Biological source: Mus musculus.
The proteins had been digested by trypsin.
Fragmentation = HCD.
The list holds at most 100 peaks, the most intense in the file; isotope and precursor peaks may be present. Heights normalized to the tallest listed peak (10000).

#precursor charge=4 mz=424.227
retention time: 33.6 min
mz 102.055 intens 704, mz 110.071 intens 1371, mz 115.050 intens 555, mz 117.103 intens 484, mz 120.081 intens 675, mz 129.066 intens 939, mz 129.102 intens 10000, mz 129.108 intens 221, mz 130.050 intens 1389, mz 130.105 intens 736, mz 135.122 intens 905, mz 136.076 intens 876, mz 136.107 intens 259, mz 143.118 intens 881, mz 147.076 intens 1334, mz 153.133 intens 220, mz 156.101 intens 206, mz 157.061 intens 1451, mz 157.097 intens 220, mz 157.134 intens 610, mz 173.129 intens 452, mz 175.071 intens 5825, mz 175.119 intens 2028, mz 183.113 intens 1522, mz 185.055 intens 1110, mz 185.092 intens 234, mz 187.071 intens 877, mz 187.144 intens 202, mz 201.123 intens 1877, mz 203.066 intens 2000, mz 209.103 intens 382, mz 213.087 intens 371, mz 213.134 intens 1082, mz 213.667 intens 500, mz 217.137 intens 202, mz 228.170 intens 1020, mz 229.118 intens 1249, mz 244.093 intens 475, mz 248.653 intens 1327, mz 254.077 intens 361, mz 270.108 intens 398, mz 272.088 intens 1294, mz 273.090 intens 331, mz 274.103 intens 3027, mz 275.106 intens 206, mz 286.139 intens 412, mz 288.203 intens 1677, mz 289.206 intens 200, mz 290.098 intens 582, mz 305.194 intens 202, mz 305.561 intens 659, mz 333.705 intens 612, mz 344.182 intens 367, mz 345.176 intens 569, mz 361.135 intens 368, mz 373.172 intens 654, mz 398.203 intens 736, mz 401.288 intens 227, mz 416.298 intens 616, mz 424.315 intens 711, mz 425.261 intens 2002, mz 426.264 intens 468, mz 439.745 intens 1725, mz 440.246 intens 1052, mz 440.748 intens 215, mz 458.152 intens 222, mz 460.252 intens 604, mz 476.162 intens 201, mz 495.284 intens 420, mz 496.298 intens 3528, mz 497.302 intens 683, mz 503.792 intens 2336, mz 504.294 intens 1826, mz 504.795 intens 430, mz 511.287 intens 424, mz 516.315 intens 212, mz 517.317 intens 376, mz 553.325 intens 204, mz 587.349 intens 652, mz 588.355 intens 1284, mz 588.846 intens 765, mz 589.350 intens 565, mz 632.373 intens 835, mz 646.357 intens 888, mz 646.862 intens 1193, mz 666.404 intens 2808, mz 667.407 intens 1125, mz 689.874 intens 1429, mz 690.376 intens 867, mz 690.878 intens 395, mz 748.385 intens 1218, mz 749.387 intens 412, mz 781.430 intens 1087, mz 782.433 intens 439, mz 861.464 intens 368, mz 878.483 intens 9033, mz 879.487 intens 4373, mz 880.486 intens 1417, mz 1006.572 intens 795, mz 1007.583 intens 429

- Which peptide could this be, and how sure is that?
  IDSSDAVKPDGIAHIR (0.99)

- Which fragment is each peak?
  {"175.119": "y1 +R", "288.203": "y2 +I", "213.134": "y3++ +H", "496.298": "y4 +A", "248.653": "y4++", "305.194": "y5++ +I", "666.404": "y6 +G", "333.705": "y6++", "781.430": "y7 +D", "878.483": "y8 +P", "439.745": "y8++", "1006.572": "y9 +K", "503.792": "y9++", "553.325": "y10++ +V", "588.846": "y11++ +A", "646.357": "y12++ +D", "689.874": "y13++ +S", "460.252": "y13+++", "229.118": "b2 +ID", "861.464": "y8-NH3", "495.284": "y9-NH3++", "201.123": "a2", "270.108": "int. PDG", "272.088": "int. DSS-H2O", "274.103": "int. SDA", "286.139": "int. DAV", "290.098": "int. DSS", "361.135": "int. SSDA", "373.172": "int. SDAV", "398.203": "int. KPDG", "440.246": "int. VKPD", "110.071": "imm(H)", "273.090": "int. DSS-H2O iso1", "275.106": "int. SDA iso1", "289.206": "y2 iso1", "497.302": "y4 iso1", "504.294": "y9++ iso1", "504.795": "y9++ iso2", "589.350": "y11++ iso1", "646.862": "y12++ iso1", "667.407": "y6 iso1", "690.376": "y13++ iso1", "690.878": "y13++ iso2", "782.433": "y7 iso1", "879.487": "y8 iso1", "880.486": "y8 iso2", "1007.583": "y9 iso1"}

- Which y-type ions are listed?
  y1, y2, y3, y4, y5, y6, y7, y8, y9, y10, y11, y12 and y13.

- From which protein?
  Collagen alpha-3(VI) chain (Col6a3, E9PWQ3), residues 1438 to 1453.